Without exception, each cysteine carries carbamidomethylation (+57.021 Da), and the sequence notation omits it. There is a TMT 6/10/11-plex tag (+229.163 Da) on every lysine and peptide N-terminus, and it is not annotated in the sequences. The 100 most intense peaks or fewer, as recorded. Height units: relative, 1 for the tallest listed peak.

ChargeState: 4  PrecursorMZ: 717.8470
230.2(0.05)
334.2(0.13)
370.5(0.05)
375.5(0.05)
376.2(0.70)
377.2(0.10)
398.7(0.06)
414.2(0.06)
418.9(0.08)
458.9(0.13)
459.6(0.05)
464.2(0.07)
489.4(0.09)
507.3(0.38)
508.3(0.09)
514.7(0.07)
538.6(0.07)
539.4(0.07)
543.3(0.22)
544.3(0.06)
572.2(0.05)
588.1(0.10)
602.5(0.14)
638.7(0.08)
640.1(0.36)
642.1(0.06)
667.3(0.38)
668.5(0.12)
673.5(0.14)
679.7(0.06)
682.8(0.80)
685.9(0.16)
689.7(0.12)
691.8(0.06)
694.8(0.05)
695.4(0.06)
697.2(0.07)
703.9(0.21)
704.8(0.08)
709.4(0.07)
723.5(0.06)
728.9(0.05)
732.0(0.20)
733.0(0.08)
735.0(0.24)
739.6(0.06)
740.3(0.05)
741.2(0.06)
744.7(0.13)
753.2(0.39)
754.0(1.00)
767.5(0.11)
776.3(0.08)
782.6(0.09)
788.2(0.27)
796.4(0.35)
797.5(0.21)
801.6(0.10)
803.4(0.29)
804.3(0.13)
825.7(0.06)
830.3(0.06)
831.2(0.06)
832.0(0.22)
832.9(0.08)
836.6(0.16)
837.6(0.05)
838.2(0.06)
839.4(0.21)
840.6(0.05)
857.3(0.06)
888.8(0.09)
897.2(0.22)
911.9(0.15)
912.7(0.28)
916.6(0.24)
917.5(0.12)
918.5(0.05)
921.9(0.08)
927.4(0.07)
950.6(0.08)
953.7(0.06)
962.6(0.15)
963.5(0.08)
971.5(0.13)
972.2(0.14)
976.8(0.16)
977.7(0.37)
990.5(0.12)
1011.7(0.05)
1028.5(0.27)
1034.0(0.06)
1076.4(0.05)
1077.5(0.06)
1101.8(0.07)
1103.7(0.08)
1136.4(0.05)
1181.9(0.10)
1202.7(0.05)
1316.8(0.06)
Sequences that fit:
- LAEPYLCDSQVSTFTMECMK: 0.99
Calculated mass: 2867.3619 Da
Error: -1.1 ppm
Matched intensity: 50%
Bond coverage: 14 of 19
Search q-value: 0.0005
Protein's organism: Homo sapiens
Residues whose order the peaks leave open: L1-A2, P4-Y5, S9-Q10, S12-F14
Assigned peaks: y3²⁺ = 334.2, y1 = 376.2, y1 13C = 377.2, b2 = 414.2, y5²⁺ = 464.2, y2-H2O = 489.4, y2 = 507.3, y2 13C = 508.3, b3 = 543.3, b3 13C = 544.3, b4 or b9²⁺ = 640.1, y3 = 667.3, y9²⁺ = 682.8, b10²⁺ = 703.9, y10²⁺ = 732.0, b11²⁺ = 753.2, y4 = 796.4, y4 13C = 797.5, b5 = 803.4, b5 13C = 804.3, y12²⁺ = 839.4, y13²⁺ = 897.2, b14-H2O²⁺ = 911.9, b6 = 916.6, b6 13C = 917.5, y5 = 927.4, b15-H2O²⁺ = 962.6, b15²⁺ = 971.5, y14²⁺ = 976.8, y6 = 1028.5, b7 = 1076.4, b18²⁺ = 1181.9

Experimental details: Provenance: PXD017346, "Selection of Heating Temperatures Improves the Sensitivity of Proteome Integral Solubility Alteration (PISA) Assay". The sample derives from Homo sapiens. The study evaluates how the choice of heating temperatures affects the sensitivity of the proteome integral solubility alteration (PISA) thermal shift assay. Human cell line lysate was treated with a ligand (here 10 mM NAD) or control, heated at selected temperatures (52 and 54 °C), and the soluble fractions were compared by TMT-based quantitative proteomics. Sample conditions: material: cell line lysate. Cleaved with trypsin. How were the spectra acquired? On Orbitrap Fusion, using CID. Low-resolution MS/MS; allow 0.5 m/z on fragment masses.